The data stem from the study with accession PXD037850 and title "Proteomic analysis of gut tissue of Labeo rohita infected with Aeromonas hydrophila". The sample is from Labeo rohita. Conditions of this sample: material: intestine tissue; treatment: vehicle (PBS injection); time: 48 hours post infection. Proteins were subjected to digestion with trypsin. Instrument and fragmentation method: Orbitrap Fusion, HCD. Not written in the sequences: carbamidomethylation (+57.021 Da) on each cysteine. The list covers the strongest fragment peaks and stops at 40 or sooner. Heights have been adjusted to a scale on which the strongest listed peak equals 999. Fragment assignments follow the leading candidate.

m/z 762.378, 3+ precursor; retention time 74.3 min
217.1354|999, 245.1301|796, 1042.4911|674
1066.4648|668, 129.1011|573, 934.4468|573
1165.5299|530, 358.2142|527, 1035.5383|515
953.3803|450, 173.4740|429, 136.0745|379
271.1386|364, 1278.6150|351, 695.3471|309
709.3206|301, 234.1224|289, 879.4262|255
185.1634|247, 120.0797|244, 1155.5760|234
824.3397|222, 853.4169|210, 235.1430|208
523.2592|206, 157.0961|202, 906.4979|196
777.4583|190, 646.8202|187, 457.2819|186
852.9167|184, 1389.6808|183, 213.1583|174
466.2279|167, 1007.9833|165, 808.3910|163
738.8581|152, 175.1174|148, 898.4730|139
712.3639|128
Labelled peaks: 175.1174: y(1), 523.2592: y(4), 709.3206: y(6), 808.3910: y(7), 879.4262: y(8), 1042.4911: y(9), 1155.5760: y(10), 646.8202: y(11)++, 1389.6808: y(12), 695.3471: y(12)++, 738.8581: y(13)++, 852.9167: y(15)++, 934.4468: y(16)++, 1007.9833: y(17)++, 157.0961: b(2), 271.1386: b(3), 129.1011: a(2), 120.0797: imm. F, 136.0745: imm. Y, 853.4169: y(15)++ isotope
Ranked matches:
1. GVNFYEVSPHIYAVADNAYR (0.90)
Modifications: none
Formula: C105H149N27O31
Monoisotopic mass: 2284.0913 Da
Backbone bonds with an ion: 14 of 19
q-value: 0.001